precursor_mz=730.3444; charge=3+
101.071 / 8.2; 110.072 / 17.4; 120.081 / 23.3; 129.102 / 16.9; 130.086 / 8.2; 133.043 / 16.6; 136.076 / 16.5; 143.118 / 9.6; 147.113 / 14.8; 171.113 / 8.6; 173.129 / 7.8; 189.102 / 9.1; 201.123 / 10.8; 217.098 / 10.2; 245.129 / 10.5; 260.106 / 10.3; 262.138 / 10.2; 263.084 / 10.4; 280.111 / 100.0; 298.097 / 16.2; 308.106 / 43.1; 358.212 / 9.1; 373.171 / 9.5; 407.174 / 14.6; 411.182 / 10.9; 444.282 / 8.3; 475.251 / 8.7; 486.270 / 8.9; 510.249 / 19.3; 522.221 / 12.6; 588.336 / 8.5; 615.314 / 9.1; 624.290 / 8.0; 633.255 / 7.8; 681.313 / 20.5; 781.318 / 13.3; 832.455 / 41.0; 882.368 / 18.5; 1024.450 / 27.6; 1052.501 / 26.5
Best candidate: HC[+57.0215]LVNGLDDIGLTMQMEDK (90%)
Bond coverage: 11 of 18
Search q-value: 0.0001
Species: Neurospora crassa
Precursor neutral mass: 2188.011 Da
Residues the ladder does not order: H1-C2, L7-D9, I10-L12, M14-Q15, M16-E17
Fragment annotation:
m/z 1024.450: b_9
m/z 681.313: b_6
m/z 510.249: b_4
m/z 882.368: y_7
m/z 110.072: imm H
m/z 129.102: y_1-H2O
m/z 133.043: imm C(cam)
m/z 298.097: b_2
m/z 147.113: y_1
m/z 781.318: y_6
m/z 522.221: y_4
m/z 411.182: b_3
m/z 262.138: y_2
m/z 373.171: y_3-H2O
m/z 101.071: imm Q
m/z 130.086: y_1-NH3
m/z 624.290: b_5
m/z 633.255: y_5-NH3

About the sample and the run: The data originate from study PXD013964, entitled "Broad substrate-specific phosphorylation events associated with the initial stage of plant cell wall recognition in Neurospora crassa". The sample originates from Neurospora crassa. Recorded for this sample: strain: FGSC 2489; genotype: wild type; medium: Vogel's salts, pre-grown on 2% sucrose; treatment: glucomannodextrins; dose: 2 mM; time: 2 minute. Proteins were proteolysed with trypsin. Data were collected on Q Exactive.